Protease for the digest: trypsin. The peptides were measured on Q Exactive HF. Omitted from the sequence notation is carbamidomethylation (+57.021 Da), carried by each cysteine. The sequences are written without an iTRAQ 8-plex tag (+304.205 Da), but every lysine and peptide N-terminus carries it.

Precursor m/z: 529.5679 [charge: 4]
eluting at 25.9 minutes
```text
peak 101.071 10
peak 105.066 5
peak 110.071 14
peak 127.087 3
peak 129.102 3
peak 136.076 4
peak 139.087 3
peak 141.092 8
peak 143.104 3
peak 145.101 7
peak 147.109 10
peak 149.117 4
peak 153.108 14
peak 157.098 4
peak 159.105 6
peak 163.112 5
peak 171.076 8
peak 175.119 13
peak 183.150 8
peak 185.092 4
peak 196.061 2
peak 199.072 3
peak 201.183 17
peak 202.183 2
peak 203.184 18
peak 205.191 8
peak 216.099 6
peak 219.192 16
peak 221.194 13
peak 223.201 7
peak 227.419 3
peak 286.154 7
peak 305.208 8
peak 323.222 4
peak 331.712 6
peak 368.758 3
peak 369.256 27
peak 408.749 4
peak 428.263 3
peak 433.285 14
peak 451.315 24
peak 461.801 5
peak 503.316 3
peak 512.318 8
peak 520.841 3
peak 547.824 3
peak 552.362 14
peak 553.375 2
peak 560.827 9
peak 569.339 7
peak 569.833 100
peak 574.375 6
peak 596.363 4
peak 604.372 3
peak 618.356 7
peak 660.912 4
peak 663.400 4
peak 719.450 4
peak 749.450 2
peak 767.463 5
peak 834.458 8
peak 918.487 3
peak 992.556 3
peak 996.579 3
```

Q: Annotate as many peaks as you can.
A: 451.315 y1 +K, 552.362 y2 +T, 767.463 y4 +SQ, 369.256 b1^2 +K, 433.285 b2^2 +Q, 461.801 b3^2 +G, 512.318 b4^2 +T, 569.833 b5^2 +D, 618.356 b6^2 +P, 663.400 y3-NH3, 331.712 y3-H2O^2, 749.450 y4-H2O, 503.316 b4-H2O^2, 560.827 b5-H2O^2, 101.071 Imm-Q, 305.208 cleaved tag

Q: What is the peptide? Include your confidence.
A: KQGTDPISQTK
Match probability: 99%